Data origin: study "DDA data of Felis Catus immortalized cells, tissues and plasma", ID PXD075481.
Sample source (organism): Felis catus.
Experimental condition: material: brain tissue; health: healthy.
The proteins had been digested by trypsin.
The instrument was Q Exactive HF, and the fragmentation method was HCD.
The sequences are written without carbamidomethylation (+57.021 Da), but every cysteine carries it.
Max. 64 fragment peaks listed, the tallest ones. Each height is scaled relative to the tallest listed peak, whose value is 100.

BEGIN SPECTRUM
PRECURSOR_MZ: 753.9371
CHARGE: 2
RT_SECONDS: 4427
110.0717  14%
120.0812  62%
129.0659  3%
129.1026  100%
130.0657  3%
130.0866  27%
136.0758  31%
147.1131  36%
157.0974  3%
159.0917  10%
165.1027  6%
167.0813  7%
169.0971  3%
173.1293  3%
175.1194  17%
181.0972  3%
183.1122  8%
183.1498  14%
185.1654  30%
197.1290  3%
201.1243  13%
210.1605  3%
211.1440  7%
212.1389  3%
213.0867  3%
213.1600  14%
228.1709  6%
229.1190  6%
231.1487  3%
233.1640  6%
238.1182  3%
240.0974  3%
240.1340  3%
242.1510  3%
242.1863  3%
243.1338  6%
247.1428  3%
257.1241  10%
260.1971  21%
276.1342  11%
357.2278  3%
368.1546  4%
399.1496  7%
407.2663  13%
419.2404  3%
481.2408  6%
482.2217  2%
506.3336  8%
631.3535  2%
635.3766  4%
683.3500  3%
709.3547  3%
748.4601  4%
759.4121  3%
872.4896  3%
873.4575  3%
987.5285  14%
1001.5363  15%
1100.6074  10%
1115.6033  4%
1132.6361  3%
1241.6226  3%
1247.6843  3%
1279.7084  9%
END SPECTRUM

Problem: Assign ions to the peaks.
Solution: {"y_1+ +K": 147.11, "y_2+ +L": 260.20, "y_3+ +F": 407.27, "y_4+ +V": 506.33, "y_5+ +E": 635.38, "y_6+ +L": 748.46, "y_9+ +QQQ": 1132.64, "y_10+ +F": 1279.71, "b_2+ +KV": 228.17, "b_5+ +FQQ": 631.35, "b_6+ +Q": 759.41, "b_7+ +L": 872.49, "b_8+ +E": 1001.54, "b_9+ +V": 1100.61, "b_10+ +F": 1247.68, "y_1-H2O+": 129.10, "y_1-NH3+": 130.09, "y_2-H2O+": 242.19, "y_9-NH3+": 1115.60, "b_2-H2O+": 210.16, "b_2-NH3+": 211.14, "b_3-H2O+": 357.23, "imm. F": 120.08}

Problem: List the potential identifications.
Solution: {"KVFQQQLEVFLK": 0.99}